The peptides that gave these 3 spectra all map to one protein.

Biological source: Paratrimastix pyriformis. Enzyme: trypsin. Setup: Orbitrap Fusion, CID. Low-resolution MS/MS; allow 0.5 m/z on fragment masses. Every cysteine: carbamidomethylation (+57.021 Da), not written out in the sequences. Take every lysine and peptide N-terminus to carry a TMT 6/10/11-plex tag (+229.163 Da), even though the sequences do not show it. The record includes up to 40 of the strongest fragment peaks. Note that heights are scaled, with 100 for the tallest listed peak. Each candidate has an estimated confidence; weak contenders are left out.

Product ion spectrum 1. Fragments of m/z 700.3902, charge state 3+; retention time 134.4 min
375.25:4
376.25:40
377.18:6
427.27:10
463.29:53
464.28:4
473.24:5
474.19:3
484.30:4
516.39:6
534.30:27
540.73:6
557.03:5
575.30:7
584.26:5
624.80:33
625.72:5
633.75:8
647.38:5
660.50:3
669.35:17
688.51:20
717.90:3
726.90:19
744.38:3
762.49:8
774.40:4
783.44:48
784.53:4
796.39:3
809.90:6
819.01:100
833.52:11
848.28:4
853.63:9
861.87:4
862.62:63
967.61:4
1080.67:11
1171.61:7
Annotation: 376.25 -> y_1, 427.27 -> b_6^2, 463.29 -> y_2, 464.28 -> y_2 M+1, 484.30 -> b_8^2, 516.39 -> y_3-H2O, 534.30 -> y_3, 540.73 -> b_9^2, 575.30 -> b_10-H2O^2, 584.26 -> b_10^2, 624.80 -> b_11-H2O^2, 633.75 -> b_11^2, 647.38 -> y_4, 660.50 -> b_12-H2O^2, 669.35 -> b_12^2, 726.90 -> b_13^2, 744.38 -> y_5-H2O, 762.49 -> y_5, 796.39 -> b_5, 809.90 -> b_15-H2O^2, 819.01 -> b_15^2, 833.52 -> y_6, 853.63 -> b_16-H2O^2 or y_16-NH3^2, 861.87 -> y_16^2, 862.62 -> b_16^2, 967.61 -> b_8, 1080.67 -> b_9
Putative peptide: FASNFGGGLSVADLASK (0.99)

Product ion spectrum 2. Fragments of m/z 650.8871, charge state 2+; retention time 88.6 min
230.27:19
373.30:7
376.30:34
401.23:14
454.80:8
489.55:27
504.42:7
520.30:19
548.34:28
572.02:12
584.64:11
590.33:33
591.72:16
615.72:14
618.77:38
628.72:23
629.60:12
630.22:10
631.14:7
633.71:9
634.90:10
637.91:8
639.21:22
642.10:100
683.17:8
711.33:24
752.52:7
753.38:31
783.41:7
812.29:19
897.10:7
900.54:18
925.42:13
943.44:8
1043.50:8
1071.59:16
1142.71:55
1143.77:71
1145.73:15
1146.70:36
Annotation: 373.30 -> a_2, 376.30 -> y_1, 401.23 -> b_2, 489.55 -> y_2, 520.30 -> a_3, 548.34 -> b_3, 590.33 -> y_3, 642.10 -> parent-H2O^2, 683.17 -> a_4, 711.33 -> b_4, 753.38 -> y_4, 812.29 -> b_5, 900.54 -> y_5, 925.42 -> b_6
Putative peptide: GNFYTLK (0.99)

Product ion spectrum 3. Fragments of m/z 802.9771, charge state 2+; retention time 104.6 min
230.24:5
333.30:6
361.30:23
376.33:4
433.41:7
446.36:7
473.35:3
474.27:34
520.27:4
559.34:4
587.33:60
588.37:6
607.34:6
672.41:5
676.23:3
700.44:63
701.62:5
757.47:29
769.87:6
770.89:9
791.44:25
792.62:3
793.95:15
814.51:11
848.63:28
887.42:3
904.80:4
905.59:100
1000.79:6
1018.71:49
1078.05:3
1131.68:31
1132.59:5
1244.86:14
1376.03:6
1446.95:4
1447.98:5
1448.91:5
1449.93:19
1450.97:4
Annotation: 333.30 -> a_1, 361.30 -> b_1, 376.33 -> y_1, 433.41 -> y_2, 446.36 -> a_2, 474.27 -> b_2, 520.27 -> y_3, 559.34 -> a_3, 587.33 -> b_3, 588.37 -> b_3 M+1, 607.34 -> y_4, 672.41 -> a_4, 700.44 -> b_4, 701.62 -> b_4 M+1, 757.47 -> b_5, 791.44 -> y_6, 792.62 -> y_6 M+1, 793.95 -> parent-H2O^2, 814.51 -> b_6, 848.63 -> y_7, 887.42 -> y_8-H2O, 905.59 -> y_8, 1018.71 -> y_9, 1131.68 -> y_10, 1132.59 -> y_10 M+1, 1244.86 -> y_11
Putative peptide: MILIGGPSSSGK (0.99)

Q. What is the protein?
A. Serine/threonine-protein kinase CTR1 (PAPYR_4122, A0ABQ8UKI7).